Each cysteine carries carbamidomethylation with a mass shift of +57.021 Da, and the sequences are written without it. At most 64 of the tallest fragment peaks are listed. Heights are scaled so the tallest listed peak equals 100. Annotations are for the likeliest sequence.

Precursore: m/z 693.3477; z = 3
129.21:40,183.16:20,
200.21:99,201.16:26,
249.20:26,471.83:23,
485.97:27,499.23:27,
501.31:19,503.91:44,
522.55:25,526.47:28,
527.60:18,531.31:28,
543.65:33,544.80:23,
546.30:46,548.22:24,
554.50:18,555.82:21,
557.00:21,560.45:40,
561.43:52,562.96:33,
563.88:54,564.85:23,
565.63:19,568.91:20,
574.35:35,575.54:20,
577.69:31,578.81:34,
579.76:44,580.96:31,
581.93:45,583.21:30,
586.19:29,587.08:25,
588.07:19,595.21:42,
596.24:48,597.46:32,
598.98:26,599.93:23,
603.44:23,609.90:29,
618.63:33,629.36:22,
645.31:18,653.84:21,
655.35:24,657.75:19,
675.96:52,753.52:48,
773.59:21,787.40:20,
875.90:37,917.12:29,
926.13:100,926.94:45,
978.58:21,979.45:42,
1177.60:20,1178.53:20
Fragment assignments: a2 = 200.21, b11++ = 578.81, y13++ = 653.84, y15++ = 753.52, y17++ = 875.90, y18-H2O++ = 917.12, y18++ = 926.13, y10 = 979.45, y12 = 1177.60
Interpretation: NLTDEEAKVVGGANHSHATK
Probability: 0.90
Other possibilities: -
Modifications: none; Chemical formula: C86H140N28O32; Calculated mass: 2077.0188 Da; Error: +1.2 ppm; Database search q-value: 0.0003; Observed mass: 2077.021 Da; Residues whose order the peaks leave open: N1-L2, D4-E5, E6-A7, G12-K20

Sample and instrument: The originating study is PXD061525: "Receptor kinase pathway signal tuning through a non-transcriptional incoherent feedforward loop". The sample comes from Arabidopsis thaliana. Recorded for this sample: treatment: CLE45 peptide; material: seedlings; dose: 20 nM; time: 2 h treatment; extract: anti-GFP immunoprecipitate, MAKR5 gel band 60-100 kDa. Digested with trypsin. Run on Orbitrap Fusion. MS2 resolution: low (0.5 m/z tolerance).